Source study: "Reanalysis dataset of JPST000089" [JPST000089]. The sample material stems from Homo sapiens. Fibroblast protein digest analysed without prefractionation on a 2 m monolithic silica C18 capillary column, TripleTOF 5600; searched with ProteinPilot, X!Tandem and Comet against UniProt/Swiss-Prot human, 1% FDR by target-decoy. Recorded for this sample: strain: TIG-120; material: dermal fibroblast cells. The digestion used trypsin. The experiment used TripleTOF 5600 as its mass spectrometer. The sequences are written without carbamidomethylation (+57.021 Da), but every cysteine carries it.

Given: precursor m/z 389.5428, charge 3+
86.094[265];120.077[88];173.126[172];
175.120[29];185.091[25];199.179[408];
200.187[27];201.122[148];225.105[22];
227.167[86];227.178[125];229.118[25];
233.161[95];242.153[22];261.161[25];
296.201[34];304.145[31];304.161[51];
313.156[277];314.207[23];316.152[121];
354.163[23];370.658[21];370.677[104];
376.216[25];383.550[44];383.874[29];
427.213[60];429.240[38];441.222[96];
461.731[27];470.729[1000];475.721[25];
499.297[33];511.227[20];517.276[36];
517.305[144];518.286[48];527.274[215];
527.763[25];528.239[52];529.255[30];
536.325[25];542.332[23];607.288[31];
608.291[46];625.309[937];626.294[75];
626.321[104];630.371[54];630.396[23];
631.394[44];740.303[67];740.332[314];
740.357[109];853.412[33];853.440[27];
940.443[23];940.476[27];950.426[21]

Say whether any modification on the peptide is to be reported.
No.

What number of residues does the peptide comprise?
Length: 10 residues.

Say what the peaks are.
{"y1 +R": 175.120, "y2 +E": 304.161, "y3 +H": 441.222, "y5 +PS": 625.309, "y5^2": 313.156, "y6 +D": 740.332, "y6^2": 370.677, "y7 +L": 853.412, "y7^2": 427.213, "y8 +S": 940.443, "y8^2": 470.729, "y9^2 +L": 527.274, "b2 +LL": 227.178, "b3 +S": 314.207, "y4-17": 511.227, "y5-18": 607.288, "y8-18^2": 461.731, "b3-18": 296.201, "a2": 199.179, "p-17^3": 383.874, "int PS": 185.091, "int LS": 201.122, "int LD": 229.118, "int SLD": 316.152, "imm L/I": 86.094}

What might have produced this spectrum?
LLSLDPSHER, probability 99%

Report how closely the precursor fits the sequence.
With a calculated m/z of 389.5437, the error comes to -2.2 ppm.

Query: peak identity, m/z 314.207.
Ion: b3. m/z: 314.207. Corresponds to the first 3 residues (LLS), charge 1+.

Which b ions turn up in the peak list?
b2 and b3.

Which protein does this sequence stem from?
Prolyl 4-hydroxylase subunit alpha-2 (P4HA2, O15460), residues 233 to 242.